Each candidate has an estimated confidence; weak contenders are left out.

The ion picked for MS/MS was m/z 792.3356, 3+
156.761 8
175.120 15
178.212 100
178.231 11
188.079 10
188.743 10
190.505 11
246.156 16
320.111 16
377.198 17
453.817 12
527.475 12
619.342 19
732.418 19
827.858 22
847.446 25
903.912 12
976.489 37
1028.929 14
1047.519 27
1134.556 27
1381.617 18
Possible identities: {"MGMAC[Carbamidomethyl]GLESGSC[Carbamidomethyl]SAEDLK[GG]MAR": "99%"}
Modifications: carbamidomethylation on C5, carbamidomethylation on C12 and a diglycine remnant of ubiquitin on K18
Formula: C91H155N29O35S5
Calculated monoisotopic mass: 2373.9844 Da
Error: +0.2 ppm
Matched intensity: 59%
Cleavages seen: 12 of 20
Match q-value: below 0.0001
Protein's organism: Homo sapiens
Neutral mass: 2373.985 Da
Order taken from the database: M1-M3, A4-L7, E8-G10, S11-C12
Fragment annotation: 175.12 [y1]; 246.16 [y2]; 320.11 [b3]; 377.20 [y3]; 619.34 [y4]; 732.42 [y5]; 827.86 [y14++]; 847.45 [y6]; 903.91 [y16-H2O++]; 976.49 [y7]; 1047.52 [y8]; 1134.56 [y9]; 1381.62 [y11]

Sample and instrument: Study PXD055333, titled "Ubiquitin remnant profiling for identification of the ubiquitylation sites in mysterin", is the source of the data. Species of origin: Homo sapiens. Sample conditions: strain: HEK293T; material: cells; genotype: mysterin wild type overexpression; extract: K-ε-GG ubiquitin remnant peptide enrichment. Proteins were subjected to digestion with trypsin. Mass spectrometer: Orbitrap Fusion Lumos. Fragmentation method: HCD.